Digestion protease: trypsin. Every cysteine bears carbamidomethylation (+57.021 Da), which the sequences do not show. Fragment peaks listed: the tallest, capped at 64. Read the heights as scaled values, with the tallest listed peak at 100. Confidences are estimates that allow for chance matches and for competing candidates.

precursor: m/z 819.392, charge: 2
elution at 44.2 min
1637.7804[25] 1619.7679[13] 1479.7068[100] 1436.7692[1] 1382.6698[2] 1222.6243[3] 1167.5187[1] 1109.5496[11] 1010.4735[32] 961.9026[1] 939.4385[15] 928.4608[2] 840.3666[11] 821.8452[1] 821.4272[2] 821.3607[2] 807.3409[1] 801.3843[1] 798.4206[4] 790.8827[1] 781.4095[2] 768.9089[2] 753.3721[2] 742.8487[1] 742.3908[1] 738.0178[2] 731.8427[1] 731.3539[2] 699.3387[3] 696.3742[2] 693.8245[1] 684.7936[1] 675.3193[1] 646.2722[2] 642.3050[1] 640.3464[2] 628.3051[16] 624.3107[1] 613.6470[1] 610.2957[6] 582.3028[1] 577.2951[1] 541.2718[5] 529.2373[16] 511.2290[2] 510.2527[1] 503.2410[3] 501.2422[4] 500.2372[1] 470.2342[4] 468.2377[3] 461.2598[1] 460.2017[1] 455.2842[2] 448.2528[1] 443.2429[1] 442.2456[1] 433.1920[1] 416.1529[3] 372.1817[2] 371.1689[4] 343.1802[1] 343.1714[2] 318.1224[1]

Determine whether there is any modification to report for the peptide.
No, none.

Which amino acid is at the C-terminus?
Lysine, symbol K.

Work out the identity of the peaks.
1479.7068 [y13], 1010.4735 [y9], 1637.7804 [prec], 628.3051 [b6], 529.2373 [b5], 939.4385 [y8], 840.3666 [y7], 1109.5496 [y10], 610.2957 [b6-18], 501.2422 [a5], 798.4206 [b8], 1222.6243 [y11], 468.2377 [y4], 699.3387 [b7], 416.1529 [b4], 640.3464 [int(PCLVAV)], 511.2290 [b5-18], 1382.6698 [y12], 731.3539 [y13-18^2], 731.8427 [y13-17^2], 790.8827 [y14^2]

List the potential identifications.
GTPCLVAVEQDYTGK (near certain)

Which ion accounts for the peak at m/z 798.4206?
The ion observed at m/z 798.4206 is b8. It represents the first 8 residues (GTPCLVAV), charge 1+.

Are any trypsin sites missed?
Zero.

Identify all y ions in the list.
y4, y7, y8, y9, y10, y11, y12, y13 and y14.